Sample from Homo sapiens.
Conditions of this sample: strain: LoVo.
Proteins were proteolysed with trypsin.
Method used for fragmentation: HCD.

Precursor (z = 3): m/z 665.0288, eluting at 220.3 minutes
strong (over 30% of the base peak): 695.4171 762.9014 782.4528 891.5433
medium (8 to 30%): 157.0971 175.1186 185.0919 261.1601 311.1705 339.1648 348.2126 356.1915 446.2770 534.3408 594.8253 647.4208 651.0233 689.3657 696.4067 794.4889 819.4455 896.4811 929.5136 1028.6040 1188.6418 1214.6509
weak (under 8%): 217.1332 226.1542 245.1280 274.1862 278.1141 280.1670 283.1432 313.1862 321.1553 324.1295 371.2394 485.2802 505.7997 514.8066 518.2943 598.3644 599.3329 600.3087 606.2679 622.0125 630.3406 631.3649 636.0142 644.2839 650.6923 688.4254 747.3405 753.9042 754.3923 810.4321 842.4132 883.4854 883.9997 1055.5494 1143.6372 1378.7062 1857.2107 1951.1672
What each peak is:
891.5433 → y7
762.9014 → y12^2+
819.4455 → y13^2+
647.4208 → y5
446.2770 → y7^2+
339.1648 → b3-NH3
794.4889 → y6
689.3657 → y11^2+
175.1186 → y1
534.3408 → y4
356.1915 → b3
1028.6040 → y8
261.1601 → LF internal
1214.6509 → y10
245.1280 → PF internal
217.1332 → PF-CO internal
1143.6372 → y9
274.1862 → y2
883.4854 → y14^2+
514.8066 → y8^2+
226.1542 → PK internal
324.1295 → ADH internal
754.3923 → y12-NH3^2+
810.4321 → y13-H2O^2+
753.9042 → y12-H2O^2+
599.3329 → y10-NH3^2+
Peptide call: [Carbamyl]-SPKLFYADHPFIFLVR (confidence 0.99)
Calculated monoisotopic mass: 1992.0622 Da | Precursor error: +1.2 ppm | Bond coverage: 13 of 15 | Protein match: Serpin H1 (SERPINH1, P50454) | Protein positions: 378-393 | Organism: Homo sapiens | Stretches of unproven order: S1-P2, F13-L14